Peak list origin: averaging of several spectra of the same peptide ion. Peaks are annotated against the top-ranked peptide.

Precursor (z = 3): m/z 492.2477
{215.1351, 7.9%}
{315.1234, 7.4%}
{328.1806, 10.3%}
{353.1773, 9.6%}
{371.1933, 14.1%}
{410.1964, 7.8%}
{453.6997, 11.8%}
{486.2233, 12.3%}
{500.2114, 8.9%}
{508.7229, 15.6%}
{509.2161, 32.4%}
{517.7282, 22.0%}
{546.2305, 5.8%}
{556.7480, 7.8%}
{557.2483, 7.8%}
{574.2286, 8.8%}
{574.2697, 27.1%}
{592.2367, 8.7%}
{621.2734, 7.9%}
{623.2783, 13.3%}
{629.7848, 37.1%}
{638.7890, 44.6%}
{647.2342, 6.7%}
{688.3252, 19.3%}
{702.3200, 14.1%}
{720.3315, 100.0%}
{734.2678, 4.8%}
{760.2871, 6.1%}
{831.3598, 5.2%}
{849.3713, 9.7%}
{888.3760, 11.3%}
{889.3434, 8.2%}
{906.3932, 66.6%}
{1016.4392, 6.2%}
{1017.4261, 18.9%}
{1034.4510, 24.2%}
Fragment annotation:
486.2233 → y4
623.2783 → y5 +H
720.3315 → y6 +P
849.3713 → y7 +E
906.3932 → y8 +G
453.6997 → y8²⁺
1034.4510 → y9 +Q
517.7282 → y9²⁺
574.2697 → y10²⁺ +I
638.7890 → y11²⁺ +E
688.3252 → y12²⁺ +V
328.1806 → b3 +VVE
702.3200 → y6-H2O
831.3598 → y7-H2O
888.3760 → y8-H2O
1016.4392 → y9-H2O
1017.4261 → y9-NH3
508.7229 → y9-H2O²⁺
509.2161 → y9-NH3²⁺
629.7848 → y11-H2O²⁺
315.1234 → internal QGE
574.2286 → internal PHDSH
Best hit: VVEIQGEPHDSHK (prob. 0.99)
Mods: none | Calculated mass: 1473.7212 Da | Explained intensity: 82% | Bond coverage: 9 of 12

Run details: Sample: Zea mays. MS/MS fragmentation: CID.